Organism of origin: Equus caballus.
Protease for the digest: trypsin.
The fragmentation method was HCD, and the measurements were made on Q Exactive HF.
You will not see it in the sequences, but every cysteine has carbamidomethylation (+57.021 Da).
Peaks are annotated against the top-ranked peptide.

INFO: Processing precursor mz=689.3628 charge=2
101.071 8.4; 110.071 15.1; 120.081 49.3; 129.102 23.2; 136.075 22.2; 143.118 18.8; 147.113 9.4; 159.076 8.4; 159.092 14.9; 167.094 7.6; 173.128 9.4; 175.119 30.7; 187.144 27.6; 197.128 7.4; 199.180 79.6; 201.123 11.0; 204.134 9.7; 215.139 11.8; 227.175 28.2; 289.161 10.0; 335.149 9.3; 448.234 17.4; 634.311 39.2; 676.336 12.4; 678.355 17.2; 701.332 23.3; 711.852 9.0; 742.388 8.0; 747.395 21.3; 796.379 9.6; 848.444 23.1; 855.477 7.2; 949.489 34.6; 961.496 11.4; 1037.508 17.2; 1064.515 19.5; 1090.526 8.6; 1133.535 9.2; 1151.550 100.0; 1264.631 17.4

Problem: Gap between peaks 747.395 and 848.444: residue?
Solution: Delta = 101.049; match: threonine (T) (residue mass 101.048).

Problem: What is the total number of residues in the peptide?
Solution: Number of residues: 11.

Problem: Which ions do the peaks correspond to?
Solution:
y1+ +R: 175.119
y2+ +C: 335.149
y3+ +L: 448.234
y4+ +W: 634.311
y5+ +L: 747.395
y6+ +T: 848.444
y7+ +T: 949.489
y8+ +D: 1064.515
y9+ +S: 1151.550
y10+ +L: 1264.631
b2+ +IL: 227.175
y9-H2O+: 1133.535
a2+: 199.180
int. LS-CO: 173.128
int. TL-CO: 187.144
int. TL-H2O: 197.128
int. LS: 201.123
int. TL: 215.139
imm W: 159.092

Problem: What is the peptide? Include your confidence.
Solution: ILSDTTLWLCR (99%)

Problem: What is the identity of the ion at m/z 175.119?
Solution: The identity of the m/z 175.119 peak is y1+: the last residue (R), charge 1+.

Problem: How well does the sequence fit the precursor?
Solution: Computed m/z 689.3634, giving -0.9 ppm error.

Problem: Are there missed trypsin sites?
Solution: Missed sites: 0.